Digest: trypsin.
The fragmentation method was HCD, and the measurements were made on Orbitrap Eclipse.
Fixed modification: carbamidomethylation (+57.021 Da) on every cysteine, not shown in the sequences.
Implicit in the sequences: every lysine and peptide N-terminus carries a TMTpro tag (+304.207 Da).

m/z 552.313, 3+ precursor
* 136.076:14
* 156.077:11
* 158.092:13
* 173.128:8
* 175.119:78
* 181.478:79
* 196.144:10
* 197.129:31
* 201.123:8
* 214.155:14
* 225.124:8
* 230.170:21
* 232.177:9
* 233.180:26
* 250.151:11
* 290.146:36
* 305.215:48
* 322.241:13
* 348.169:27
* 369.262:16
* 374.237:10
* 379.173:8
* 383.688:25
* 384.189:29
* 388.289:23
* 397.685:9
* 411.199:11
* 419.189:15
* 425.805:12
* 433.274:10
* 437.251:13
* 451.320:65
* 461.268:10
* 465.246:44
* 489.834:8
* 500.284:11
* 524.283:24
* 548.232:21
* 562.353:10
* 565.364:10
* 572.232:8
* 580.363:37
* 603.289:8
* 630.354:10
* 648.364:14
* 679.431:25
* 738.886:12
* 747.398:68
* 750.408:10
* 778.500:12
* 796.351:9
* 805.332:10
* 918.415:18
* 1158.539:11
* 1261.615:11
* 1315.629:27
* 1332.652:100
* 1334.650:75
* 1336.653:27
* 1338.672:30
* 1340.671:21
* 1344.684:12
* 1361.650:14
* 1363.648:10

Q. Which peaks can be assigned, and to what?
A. y1+ (175.119), y2+ (290.146), y3+ (419.189), y4+ (548.232), y6+ (805.332), y7+ (918.415), b1++ (369.262), b2++ (425.805), b3++ (489.834), y1-NH3+ (158.092), tag ion (305.215)

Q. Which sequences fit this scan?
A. KLQEEEDR
Probability correct: 0.99
Alternatives: none

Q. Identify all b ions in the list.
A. b1, b2 and b3.

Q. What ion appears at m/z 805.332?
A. That's y6+ at m/z 805.332, in other words the last 6 residues (QEEEDR), charge 1+.